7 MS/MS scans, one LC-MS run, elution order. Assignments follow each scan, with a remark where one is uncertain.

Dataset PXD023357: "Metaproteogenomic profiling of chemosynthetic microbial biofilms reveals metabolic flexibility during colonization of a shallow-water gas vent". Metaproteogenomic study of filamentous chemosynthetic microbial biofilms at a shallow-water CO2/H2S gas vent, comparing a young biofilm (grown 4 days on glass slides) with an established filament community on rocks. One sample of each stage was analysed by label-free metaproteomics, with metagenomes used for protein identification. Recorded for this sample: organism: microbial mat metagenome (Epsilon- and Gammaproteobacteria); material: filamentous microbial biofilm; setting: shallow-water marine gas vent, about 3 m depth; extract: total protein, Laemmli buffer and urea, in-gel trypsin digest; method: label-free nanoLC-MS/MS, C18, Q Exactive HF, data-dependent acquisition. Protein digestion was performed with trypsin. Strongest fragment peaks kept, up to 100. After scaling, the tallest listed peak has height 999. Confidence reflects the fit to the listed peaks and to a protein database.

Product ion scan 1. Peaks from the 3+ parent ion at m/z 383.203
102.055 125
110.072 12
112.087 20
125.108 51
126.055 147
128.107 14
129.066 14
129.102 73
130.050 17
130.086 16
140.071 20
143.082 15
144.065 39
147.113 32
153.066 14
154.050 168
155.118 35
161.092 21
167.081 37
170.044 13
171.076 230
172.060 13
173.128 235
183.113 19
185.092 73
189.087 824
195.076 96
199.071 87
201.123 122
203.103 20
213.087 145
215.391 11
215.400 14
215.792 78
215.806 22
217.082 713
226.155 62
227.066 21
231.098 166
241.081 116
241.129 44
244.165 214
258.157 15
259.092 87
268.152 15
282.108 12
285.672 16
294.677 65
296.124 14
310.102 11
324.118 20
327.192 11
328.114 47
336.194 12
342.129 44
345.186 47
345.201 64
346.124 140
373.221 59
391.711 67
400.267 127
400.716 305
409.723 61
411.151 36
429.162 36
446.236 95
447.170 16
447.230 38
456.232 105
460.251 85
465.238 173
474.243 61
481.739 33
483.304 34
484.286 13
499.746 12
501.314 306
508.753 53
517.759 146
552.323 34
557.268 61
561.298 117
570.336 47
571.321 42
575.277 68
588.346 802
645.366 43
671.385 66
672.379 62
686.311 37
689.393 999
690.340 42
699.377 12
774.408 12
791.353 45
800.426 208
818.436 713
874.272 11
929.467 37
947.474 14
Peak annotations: [(147.113, "y1"), (244.165, "y2"), (400.267, "y3"), (501.314, "y4"), (588.346, "y5"), (294.677, "y5^2"), (689.393, "y6"), (345.201, "y6^2"), (818.436, "y7"), (409.723, "y7^2"), (947.474, "y8"), (474.243, "y8^2"), (517.759, "y9^2"), (201.123, "b2"), (129.102, "y1-H2O"), (130.086, "y1-NH3"), (226.155, "y2-H2O"), (483.304, "y4-H2O"), (484.286, "y4-NH3"), (570.336, "y5-H2O"), (571.321, "y5-NH3"), (285.672, "y5-H2O^2"), (671.385, "y6-H2O"), (336.194, "y6-H2O^2"), (800.426, "y7-H2O"), (400.716, "y7-H2O^2"), (929.467, "y8-H2O"), (465.238, "y8-H2O^2"), (508.753, "y9-H2O^2"), (183.113, "b2-H2O"), (173.128, "a2"), (161.092, "int. TS-CO"), (171.076, "int. TS-H2O"), (189.087, "int. TS"), (199.071, "int. SE-H2O"), (203.103, "int. ET-CO"), (213.087, "int. ET-H2O"), (217.082, "int. SE"), (231.098, "int. ET"), (241.081, "int. EE-H2O"), (258.157, "int. TR"), (259.092, "int. EE"), (328.114, "int. SEE-H2O"), (345.186, "int. STR"), (346.124, "int. SEE"), (446.236, "int. TSTR"), (447.170, "int. SEET"), (102.055, "imm(E)"), (112.087, "imm(R-NH3)")]
Proposed peptide: LSEETSTRPK
P(correct): 0.99
Other possibilities: none found
Formula: C47H82N14O19
Monoisotopic mass: 1146.5881 Da
Share of listed intensity explained: 79%
Precursor neutral mass: 1146.587 Da

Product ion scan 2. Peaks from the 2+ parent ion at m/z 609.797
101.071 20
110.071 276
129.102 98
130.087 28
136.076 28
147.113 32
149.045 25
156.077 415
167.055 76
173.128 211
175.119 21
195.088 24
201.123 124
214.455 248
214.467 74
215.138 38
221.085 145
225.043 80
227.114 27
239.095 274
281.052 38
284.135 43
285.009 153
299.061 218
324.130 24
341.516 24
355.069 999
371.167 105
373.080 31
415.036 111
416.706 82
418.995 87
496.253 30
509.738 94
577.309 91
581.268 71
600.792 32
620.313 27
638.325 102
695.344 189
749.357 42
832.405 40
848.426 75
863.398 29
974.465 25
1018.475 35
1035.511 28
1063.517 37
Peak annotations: [(156.077, "y1"), (227.114, "y2"), (284.135, "y3"), (371.167, "y4"), (638.325, "y7"), (695.344, "y8"), (832.405, "y9"), (416.706, "y9^2"), (1018.475, "y11"), (509.738, "y11^2"), (201.123, "b2"), (581.268, "b6"), (749.357, "b8"), (848.426, "b9"), (1063.517, "b12"), (620.313, "y7-H2O"), (974.465, "b11-H2O"), (173.128, "a2"), (600.792, "precursor-H2O^2"), (195.088, "int. HG"), (324.130, "int. ADH"), (110.071, "imm(H)")]
Proposed peptide: TVADHGPAVSGAH
P(correct): 0.99
Other possibilities: none found
Formula: C51H79N17O18
Monoisotopic mass: 1217.5789 Da
Share of listed intensity explained: 41%
Precursor neutral mass: 1217.579 Da
Peptide ends: one end was not made by the enzyme

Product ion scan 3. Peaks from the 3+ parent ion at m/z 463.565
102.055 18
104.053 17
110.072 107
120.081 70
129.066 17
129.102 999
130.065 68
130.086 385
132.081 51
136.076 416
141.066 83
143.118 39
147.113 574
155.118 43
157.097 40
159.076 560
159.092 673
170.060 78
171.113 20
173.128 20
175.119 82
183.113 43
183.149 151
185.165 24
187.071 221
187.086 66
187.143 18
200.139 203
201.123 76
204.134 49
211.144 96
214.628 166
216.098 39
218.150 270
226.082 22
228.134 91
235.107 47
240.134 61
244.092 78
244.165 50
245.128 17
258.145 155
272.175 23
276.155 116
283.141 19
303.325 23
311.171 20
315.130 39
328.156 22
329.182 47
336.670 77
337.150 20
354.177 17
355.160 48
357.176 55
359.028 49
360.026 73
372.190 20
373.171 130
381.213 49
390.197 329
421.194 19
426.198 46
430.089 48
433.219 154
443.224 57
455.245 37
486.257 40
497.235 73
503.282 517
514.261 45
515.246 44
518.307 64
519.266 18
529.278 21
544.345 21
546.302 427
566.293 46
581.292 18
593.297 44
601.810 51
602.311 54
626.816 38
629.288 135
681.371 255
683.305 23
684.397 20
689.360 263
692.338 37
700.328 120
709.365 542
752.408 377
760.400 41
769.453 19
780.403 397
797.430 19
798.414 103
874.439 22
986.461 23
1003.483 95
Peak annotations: [(147.113, "y1"), (276.155, "y2"), (390.197, "y3"), (503.282, "y4"), (689.360, "y5"), (760.400, "y6"), (874.439, "y7"), (1003.483, "y8"), (566.293, "y9^2"), (601.810, "y10^2"), (187.071, "b2"), (515.246, "b5"), (629.288, "b6"), (700.328, "b7"), (129.102, "y1-H2O"), (130.086, "y1-NH3"), (258.145, "y2-H2O"), (372.190, "y3-H2O"), (373.171, "y3-NH3"), (187.086, "y3-NH3^2"), (486.257, "y4-NH3"), (336.670, "y5-NH3^2"), (986.461, "y8-NH3"), (593.297, "y10-NH3^2"), (497.235, "b5-H2O"), (683.305, "b7-NH3"), (159.076, "a2"), (200.139, "int. AK"), (216.098, "int. T[+27.9949]N-CO"), (226.082, "int. T[+27.9949]N-H2O"), (228.134, "int. LN"), (244.092, "int. T[+27.9949]N"), (311.171, "int. AKT[+27.9949]-H2O"), (315.130, "int. T[+27.9949]NA"), (329.182, "int. AKT[+27.9949]"), (357.176, "int. LNE"), (443.224, "int. AKT[+27.9949]N"), (102.055, "imm(E)"), (159.092, "imm(W)"), (602.311, "y10^2+i")]
Proposed peptide: DAAKT[+27.9949]NAWLNEK
P(correct): 0.90
Other possibilities: none found
Formula: C60H93N17O21
Monoisotopic mass: 1387.6732 Da
Share of listed intensity explained: 55%
Precursor neutral mass: 1387.673 Da

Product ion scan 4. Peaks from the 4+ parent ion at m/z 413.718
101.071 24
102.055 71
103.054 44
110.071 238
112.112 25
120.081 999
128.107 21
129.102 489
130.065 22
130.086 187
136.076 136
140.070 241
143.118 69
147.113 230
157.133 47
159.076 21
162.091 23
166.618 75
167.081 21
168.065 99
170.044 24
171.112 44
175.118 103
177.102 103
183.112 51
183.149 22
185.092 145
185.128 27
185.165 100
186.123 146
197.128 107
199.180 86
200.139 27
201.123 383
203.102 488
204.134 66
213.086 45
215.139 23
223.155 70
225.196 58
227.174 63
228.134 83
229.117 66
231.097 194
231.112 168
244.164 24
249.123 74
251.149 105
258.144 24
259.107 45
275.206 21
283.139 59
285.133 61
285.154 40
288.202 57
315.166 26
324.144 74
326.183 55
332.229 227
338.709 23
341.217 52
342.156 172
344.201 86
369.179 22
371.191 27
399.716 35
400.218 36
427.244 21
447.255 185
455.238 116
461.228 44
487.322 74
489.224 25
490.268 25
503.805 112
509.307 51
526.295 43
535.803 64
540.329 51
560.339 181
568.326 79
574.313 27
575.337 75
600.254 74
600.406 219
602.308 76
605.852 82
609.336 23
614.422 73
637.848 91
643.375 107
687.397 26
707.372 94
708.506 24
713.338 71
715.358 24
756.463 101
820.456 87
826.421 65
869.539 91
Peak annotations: [(147.113, "y1"), (275.206, "y2"), (332.229, "y3"), (166.618, "y3^2"), (447.255, "y4"), (560.339, "y5"), (707.372, "y6"), (820.456, "y7"), (535.803, "y9^2"), (609.336, "y10^2"), (637.848, "y11^2"), (231.097, "b2"), (129.102, "y1-H2O"), (130.086, "y1-NH3"), (643.375, "y6-CH4SO"), (756.463, "y7-CH4SO"), (869.539, "y8-CH4SO"), (503.805, "y9-CH4SO^2"), (605.852, "y11-CH4SO^2"), (213.086, "b2-H2O"), (203.102, "a2"), (826.421, "precursor^2"), (342.156, "int. GFH"), (455.238, "int. GFHL"), (489.224, "int. FGFH"), (110.071, "imm(H)"), (120.081, "imm(F)")]
Proposed peptide: TQ[+0.9840]FGFHLIM[+15.9949]LDGKK
P(correct): 0.90
Other possibilities: none found
Formula: C76H118N18O21S
Monoisotopic mass: 1650.8440 Da
Share of listed intensity explained: 50%
Precursor neutral mass: 1650.843 Da

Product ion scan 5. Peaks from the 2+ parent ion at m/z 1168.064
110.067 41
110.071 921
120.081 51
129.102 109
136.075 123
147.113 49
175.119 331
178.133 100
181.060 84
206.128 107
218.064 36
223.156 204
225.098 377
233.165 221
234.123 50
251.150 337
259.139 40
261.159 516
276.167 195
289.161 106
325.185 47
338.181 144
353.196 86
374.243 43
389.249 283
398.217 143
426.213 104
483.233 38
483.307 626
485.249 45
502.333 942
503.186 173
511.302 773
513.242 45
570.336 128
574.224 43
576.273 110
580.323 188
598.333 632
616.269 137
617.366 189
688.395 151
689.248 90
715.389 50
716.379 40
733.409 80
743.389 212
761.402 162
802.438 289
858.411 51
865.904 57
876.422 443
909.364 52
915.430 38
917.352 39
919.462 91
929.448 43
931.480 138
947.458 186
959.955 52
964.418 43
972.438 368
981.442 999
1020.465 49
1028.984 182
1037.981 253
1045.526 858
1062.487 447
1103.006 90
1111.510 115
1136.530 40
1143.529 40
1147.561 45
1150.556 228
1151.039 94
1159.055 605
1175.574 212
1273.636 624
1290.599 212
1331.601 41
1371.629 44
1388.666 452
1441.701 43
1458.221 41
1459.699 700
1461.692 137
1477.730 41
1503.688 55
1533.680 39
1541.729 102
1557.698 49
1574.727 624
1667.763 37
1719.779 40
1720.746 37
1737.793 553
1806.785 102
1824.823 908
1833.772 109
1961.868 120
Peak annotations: [(1273.636, "y11"), (1459.699, "y12"), (1574.727, "y13"), (1737.793, "y14"), (1824.823, "y15"), (1961.868, "y16"), (981.442, "y16^2"), (1037.981, "y17^2"), (1111.510, "y18^2"), (261.159, "b2"), (374.243, "b3"), (511.302, "b4"), (598.333, "b5"), (761.402, "b6"), (876.422, "b7"), (1062.487, "b8"), (1441.701, "y12-H2O"), (1557.698, "y13-NH3"), (1719.779, "y14-H2O"), (1720.746, "y14-NH3"), (1806.785, "y15-H2O"), (972.438, "y16-H2O^2"), (1028.984, "y17-H2O^2"), (1103.006, "y18-NH3^2"), (580.323, "b5-H2O"), (743.389, "b6-H2O"), (858.411, "b7-H2O"), (929.448, "b15-NH3^2"), (233.165, "a2"), (483.307, "a4"), (570.336, "a5"), (1159.055, "precursor-H2O^2"), (223.156, "int. LH-CO"), (225.098, "int. HS"), (251.150, "int. LH"), (338.181, "int. LHS"), (398.217, "int. FLH"), (485.249, "int. FLHS"), (503.186, "int. HSYD"), (110.071, "imm(H)"), (120.081, "imm(F)"), (136.075, "imm(Y)")]
Proposed peptide: LFLHSYDWRIDNENADILT
P(correct): 0.65
Other possibilities: LFLHSYDWIRDNENADILT [0.20]
The peaks leave doubt about the order of one residue pair.
Precursor neutral mass: 2334.113 Da

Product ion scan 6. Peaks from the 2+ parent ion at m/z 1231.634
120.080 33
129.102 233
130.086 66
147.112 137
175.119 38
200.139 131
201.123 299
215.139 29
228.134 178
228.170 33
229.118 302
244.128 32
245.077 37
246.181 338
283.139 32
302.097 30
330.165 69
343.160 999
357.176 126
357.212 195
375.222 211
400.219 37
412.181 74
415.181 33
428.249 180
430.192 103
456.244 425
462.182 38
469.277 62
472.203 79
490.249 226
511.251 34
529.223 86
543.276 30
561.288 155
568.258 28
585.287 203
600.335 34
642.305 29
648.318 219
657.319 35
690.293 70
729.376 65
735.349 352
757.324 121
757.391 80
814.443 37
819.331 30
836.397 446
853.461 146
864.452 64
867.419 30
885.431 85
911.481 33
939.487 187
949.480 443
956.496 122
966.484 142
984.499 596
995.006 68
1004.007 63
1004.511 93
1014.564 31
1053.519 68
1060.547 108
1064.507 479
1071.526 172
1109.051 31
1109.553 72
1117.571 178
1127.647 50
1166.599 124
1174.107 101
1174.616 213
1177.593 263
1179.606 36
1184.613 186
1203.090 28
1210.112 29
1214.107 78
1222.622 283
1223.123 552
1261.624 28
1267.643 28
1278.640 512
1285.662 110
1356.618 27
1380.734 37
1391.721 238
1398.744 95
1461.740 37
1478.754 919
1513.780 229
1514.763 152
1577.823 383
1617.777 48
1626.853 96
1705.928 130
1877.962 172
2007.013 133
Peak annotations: no ion series assigned
Proposed peptide: not identified
Precursor neutral mass: 2461.253 Da

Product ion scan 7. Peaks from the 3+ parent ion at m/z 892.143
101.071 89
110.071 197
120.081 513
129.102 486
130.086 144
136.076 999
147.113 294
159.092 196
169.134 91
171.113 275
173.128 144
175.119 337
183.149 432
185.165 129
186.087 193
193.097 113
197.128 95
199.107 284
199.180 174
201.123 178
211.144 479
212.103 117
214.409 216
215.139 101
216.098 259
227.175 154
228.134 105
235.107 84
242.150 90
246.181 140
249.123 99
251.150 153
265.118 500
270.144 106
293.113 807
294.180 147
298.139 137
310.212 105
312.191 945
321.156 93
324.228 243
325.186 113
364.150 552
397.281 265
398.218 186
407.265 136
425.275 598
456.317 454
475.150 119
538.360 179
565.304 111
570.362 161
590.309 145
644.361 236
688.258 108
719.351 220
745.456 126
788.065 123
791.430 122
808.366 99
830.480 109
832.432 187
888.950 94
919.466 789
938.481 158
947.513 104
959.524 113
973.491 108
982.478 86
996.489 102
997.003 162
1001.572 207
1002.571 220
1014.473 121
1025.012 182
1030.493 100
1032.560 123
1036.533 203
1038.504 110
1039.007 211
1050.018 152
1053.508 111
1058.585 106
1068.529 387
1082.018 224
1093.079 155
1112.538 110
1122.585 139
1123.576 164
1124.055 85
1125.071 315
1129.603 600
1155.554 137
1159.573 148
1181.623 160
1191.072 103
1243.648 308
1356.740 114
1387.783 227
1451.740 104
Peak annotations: [(147.113, "y1"), (246.181, "y2"), (456.317, "y4"), (570.362, "y5"), (1025.012, "y18^2"), (1068.529, "y19^2"), (1125.071, "y20^2"), (1181.623, "y21^2"), (199.107, "b2"), (312.191, "b3"), (425.275, "b4"), (538.360, "b5"), (129.102, "y1-H2O"), (130.086, "y1-NH3"), (1036.533, "y19-CH4SO^2"), (1093.079, "y20-CH4SO^2"), (294.180, "b3-H2O"), (407.265, "b4-H2O"), (171.113, "a2"), (397.281, "a4"), (298.139, "int. PAE"), (310.212, "int. PLV"), (324.228, "int. PLI"), (325.186, "int. NPL"), (101.071, "imm(Q)"), (136.076, "imm(Y)")]
Proposed peptide: TPLIISGPAEDKSDLYQKM[+15.9949]NPLVK selected as M+1
P(correct): 0.90
Other possibilities: none found
Formula: C119H197N29O38S
Monoisotopic mass: 2672.4095 Da
Share of listed intensity explained: 35%
Precursor neutral mass: 2673.407 Da (M+1 peak)